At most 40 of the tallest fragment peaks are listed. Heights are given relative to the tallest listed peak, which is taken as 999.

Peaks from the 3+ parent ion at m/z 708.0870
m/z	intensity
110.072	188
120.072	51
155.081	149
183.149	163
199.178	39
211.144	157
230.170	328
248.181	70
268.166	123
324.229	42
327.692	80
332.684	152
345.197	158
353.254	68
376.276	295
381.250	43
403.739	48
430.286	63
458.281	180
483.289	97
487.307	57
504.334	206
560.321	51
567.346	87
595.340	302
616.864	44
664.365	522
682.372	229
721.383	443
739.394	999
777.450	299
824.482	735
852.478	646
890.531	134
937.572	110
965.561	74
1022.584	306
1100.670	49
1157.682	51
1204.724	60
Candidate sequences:
1) (+229.16)-DIHSGLIGPLLIC(+57.02)QK(+229.16) (prob. 99%)
Modified residues: a TMT 6/10/11-plex tag on the N-terminus, carbamidomethylation on C13 and a TMT 6/10/11-plex tag on K15 | Mass error: +0.3 ppm | Bond coverage: 14 of 14 | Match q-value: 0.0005 | Protein: Coagulation factor V (F5, P12259) | Position in protein: 1739-1753 | Taxon: Homo sapiens | Order taken from the database: none
Annotated peaks:
376.276 → y1
504.334 → y2
664.365 → y3
332.684 → y3^2+
777.450 → y4
890.531 → y5
1100.670 → y7
1157.682 → y8
345.197 → b1
458.281 → b2
595.340 → b3
682.372 → b4
739.394 → b5
852.478 → b6
965.561 → b7
483.289 → b7^2+
1022.584 → b8
560.321 → b9^2+
616.864 → b10^2+
487.307 → y2-17
824.482 → y13-17^2+
721.383 → b5-18
430.286 → a2
567.346 → a3
937.572 → a7
155.081 → GP internal
183.149 → PL-28 internal
211.144 → PL internal
268.166 → IGP internal
324.229 → PLL internal
381.250 → LIGP internal
110.072 → Imm-H
230.170 → whole tag

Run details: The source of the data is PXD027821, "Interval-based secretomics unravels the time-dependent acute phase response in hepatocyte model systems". This one is from Homo sapiens. Secretomes dried, processed by SP3, digested with trypsin/LysC, TMT-labelled, pooled, high-pH reversed-phase fractionated into 8 fractions; nanoLC C18 50 cm, DDA on Q Exactive Plus or Orbitrap Fusion Lumos. Enzyme used for proteolysis: trypsin.